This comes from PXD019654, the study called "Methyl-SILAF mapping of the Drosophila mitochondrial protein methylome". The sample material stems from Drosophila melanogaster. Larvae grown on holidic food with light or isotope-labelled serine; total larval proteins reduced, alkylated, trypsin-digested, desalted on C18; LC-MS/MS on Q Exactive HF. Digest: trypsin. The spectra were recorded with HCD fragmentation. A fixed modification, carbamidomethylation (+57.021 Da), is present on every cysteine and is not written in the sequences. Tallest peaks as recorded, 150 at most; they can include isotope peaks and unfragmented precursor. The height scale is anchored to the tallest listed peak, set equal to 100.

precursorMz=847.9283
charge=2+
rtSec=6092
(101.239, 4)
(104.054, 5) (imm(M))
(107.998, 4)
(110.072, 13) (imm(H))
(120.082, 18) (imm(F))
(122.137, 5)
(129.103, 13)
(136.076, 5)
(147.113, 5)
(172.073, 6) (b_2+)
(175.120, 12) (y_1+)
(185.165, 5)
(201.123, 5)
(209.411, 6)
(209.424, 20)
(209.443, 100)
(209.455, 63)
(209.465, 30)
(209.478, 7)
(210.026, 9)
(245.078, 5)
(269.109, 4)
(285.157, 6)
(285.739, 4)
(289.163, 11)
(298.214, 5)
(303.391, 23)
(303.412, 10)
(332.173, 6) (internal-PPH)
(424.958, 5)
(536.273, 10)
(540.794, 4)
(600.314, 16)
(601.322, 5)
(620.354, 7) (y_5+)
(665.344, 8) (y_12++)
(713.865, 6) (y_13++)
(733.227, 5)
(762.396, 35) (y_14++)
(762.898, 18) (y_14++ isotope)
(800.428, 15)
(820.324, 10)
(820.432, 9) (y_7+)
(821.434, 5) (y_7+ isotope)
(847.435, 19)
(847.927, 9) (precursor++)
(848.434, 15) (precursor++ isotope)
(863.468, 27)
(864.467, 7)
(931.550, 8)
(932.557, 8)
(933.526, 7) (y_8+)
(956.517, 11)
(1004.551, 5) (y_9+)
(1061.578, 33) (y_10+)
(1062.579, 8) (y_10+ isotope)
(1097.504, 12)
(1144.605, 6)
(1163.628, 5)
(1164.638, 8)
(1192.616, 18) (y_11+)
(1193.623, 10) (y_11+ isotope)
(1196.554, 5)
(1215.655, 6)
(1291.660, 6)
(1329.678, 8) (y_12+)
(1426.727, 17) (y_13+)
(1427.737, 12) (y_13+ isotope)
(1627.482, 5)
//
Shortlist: {"GNPPHMGAIAEGFQIR": "almost certain"}
Modified residues: none
Calculated mass: 1693.8359 Da
Share of listed intensity explained: 34%
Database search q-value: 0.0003
Neutral mass: 1693.842 Da